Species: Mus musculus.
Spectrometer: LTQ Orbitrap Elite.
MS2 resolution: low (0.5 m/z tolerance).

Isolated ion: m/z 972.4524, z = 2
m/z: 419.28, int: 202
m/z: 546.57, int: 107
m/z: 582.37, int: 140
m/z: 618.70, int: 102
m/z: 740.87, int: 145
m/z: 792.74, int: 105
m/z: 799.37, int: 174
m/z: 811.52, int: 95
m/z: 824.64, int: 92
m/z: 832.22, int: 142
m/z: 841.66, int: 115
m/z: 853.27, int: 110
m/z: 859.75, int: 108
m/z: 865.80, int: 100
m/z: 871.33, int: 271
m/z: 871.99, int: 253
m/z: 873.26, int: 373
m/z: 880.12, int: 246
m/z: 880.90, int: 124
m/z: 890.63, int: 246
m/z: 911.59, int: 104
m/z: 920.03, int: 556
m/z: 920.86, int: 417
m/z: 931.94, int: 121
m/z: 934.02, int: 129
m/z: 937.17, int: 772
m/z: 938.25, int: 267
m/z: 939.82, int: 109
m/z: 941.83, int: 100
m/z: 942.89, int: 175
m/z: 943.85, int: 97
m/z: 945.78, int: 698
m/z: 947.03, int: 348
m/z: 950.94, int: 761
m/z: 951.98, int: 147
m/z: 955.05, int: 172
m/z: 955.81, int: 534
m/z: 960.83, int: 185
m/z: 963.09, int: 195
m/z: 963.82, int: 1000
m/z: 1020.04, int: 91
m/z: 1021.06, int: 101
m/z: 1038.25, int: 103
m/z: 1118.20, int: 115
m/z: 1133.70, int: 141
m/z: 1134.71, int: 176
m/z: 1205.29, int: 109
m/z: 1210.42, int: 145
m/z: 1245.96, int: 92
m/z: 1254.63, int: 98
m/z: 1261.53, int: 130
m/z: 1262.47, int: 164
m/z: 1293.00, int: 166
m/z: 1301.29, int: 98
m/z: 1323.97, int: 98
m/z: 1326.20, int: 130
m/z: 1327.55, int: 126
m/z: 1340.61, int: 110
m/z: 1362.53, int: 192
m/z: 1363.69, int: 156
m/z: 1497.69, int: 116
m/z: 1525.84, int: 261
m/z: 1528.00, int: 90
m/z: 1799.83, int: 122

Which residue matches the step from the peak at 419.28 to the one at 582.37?
The two peaks differ by 163.09; this matches tyrosine (Y), residue mass 163.06.

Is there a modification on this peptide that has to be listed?
Yes. Reportable: carbamidomethylation on C2.

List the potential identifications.
TC(cam)MEVLRENQTYGTNK
Est. probability: 99%
Other contenders: none found

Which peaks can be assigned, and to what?
419.28 y4; 582.37 y5; 811.52 y7; 890.63 b7; 963.82 precursor-H2O²⁺; 1133.70 b9; 1210.42 y10; 1261.53 b10; 1323.97 y11; 1362.53 b11; 1363.69 b11+i; 1525.84 b12

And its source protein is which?
Kinesin-like protein KIF23 (Kif23, E9Q5G3), residues 369 to 384.

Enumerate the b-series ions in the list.
b7, b9, b10, b11 and b12.

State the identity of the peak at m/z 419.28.
Identity of m/z 419.28: y4 - the last 4 residues (GTNK), charge 1+.